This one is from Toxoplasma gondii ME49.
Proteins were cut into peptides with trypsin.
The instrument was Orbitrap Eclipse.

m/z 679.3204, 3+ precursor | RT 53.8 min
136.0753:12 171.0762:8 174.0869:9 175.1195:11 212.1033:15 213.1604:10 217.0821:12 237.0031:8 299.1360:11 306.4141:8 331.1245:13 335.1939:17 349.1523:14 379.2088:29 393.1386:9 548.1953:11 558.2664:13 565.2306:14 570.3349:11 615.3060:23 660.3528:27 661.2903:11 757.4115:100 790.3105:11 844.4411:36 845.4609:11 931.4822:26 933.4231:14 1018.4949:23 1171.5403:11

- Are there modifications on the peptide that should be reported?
  None to report.

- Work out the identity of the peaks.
  136.0753 imm. Y; 212.1033 int(PN); 217.0821 b2; 299.1360 int(PNS); 331.1245 b3; 335.1939 y3; 349.1523 int(NYA); 379.2088 y7^2; 393.1386 int(DNY); 548.1953 b5-NH3; 558.2664 y11-NH3^2; 565.2306 b5; 615.3060 y12^2; 660.3528 y6; 661.2903 b6-NH3; 757.4115 y7; 844.4411 y8; 931.4822 y9; 1018.4949 y10

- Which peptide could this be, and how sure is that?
    TDNYAIEPNSSSPPIDTSK, 0.99

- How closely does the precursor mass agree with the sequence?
  We calculate m/z 679.3200, so the error is +0.6 ppm.

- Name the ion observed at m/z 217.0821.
  That peak, m/z 217.0821, is b2: the first 2 residues (TD), charge 1+.

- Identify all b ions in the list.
  b2, b3 and b5.

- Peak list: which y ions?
  y3, y6, y7, y8, y9, y10 and y12.